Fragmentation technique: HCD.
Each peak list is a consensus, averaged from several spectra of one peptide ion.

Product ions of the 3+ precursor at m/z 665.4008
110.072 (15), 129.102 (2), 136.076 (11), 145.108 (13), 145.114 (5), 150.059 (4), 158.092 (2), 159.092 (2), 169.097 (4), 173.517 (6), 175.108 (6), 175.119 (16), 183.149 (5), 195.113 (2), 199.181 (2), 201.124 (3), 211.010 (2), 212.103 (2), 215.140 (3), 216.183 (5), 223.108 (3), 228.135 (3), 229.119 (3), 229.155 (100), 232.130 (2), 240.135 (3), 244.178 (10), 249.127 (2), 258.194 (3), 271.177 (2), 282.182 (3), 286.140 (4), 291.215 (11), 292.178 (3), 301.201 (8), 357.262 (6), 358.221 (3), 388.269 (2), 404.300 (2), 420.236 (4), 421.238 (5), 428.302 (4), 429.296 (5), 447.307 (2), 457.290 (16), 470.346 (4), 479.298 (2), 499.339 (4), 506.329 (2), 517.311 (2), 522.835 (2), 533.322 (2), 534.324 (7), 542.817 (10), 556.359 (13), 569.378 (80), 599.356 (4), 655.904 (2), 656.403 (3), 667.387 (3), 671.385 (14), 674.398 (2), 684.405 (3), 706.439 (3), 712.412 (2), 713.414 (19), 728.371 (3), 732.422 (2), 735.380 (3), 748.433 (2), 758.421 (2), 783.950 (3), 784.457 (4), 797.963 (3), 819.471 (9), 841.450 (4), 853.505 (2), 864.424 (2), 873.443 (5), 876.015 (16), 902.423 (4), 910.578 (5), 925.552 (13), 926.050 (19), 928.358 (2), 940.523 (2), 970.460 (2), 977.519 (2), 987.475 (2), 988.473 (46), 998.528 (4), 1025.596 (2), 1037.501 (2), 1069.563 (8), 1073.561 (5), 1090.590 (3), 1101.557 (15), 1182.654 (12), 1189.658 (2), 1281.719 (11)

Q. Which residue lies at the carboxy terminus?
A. Arginine, symbol R.

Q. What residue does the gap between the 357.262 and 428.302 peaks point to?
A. Taking the difference yields 71.040, in agreement with alanine (A), residue mass 71.037.

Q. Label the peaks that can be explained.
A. 145.11 is whole tag, 158.09 is y1-NH3, 175.12 is y1, 216.18 is a1, 244.18 is b1, 271.18 is y2-NH3, 282.18 is int. PAL, 357.26 is b2, 428.30 is b3, 499.34 is b4, 542.82 is b9++, 569.38 is y5, 599.36 is b10++, 655.90 is b11++, 656.40 is b11++ isotope, 684.41 is y6, 713.41 is b12++, 748.43 is y13++, 783.95 is y14++, 784.46 is y14++ isotope, 819.47 is y15++, 853.51 is b7-NH3, 876.02 is y16++, 910.58 is y8, 1025.60 is y9

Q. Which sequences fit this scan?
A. [iTRAQ4plex]-VIAATNRVDILDPALLR, probability 0.99

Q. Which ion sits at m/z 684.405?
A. m/z 684.405 is y6: the last 6 residues (DPALLR), charge 1+.

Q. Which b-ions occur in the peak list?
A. b1, b2, b3, b4, b9, b10, b11 and b12.

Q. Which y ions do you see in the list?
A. y1, y5, y6, y8, y9, y13, y14, y15 and y16.